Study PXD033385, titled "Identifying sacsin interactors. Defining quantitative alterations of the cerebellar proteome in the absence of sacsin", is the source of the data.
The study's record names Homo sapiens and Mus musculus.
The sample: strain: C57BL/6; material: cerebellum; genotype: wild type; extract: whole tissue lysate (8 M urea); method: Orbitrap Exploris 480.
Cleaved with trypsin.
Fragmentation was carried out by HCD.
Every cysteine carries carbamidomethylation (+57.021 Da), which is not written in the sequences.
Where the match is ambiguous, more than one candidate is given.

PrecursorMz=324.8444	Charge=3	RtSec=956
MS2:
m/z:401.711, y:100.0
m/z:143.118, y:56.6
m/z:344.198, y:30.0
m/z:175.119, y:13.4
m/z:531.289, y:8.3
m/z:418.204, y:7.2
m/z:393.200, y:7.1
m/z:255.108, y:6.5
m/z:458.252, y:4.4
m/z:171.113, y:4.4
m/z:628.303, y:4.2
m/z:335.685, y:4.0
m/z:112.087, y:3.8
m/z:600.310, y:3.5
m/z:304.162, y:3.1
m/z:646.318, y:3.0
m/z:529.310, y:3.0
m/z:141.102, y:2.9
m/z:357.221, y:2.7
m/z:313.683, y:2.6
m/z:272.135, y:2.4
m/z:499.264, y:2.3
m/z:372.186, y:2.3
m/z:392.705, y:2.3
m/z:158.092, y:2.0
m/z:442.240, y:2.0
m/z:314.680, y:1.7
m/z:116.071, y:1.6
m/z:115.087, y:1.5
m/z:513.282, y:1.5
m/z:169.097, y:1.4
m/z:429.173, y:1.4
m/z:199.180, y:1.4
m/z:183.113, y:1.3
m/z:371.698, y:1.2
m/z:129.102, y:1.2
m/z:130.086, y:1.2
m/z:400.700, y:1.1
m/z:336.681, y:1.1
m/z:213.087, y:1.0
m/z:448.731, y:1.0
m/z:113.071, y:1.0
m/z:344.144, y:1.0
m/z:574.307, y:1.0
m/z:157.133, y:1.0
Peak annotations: 401.71: y6²⁺ | 143.12: a2 | 344.20: y5²⁺ | 175.12: y1 | 531.29: y4 | 418.20: y3 | 393.20: y6-NH3²⁺ | 458.25: y7²⁺ | 171.11: b2 | 335.69: y5-NH3²⁺ | 112.09: Imm-R-NH3 | 304.16: y2 | 272.14: internal DR | 499.26: internal DRIN | 392.71: y6-H2O²⁺ | 158.09: y1-NH3 | 442.24: b4 | 513.28: y4-H2O
Ranked matches: {"GLDRINER": "confident, 99%"}
Molecular formula: C39H69N15O14
Theoretical neutral mass: 971.5148 Da
Intensity explained: 83%
Bonds covered: 7 of 7
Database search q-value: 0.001
Precursor neutral mass: 971.511 Da
Residues the ladder does not order: none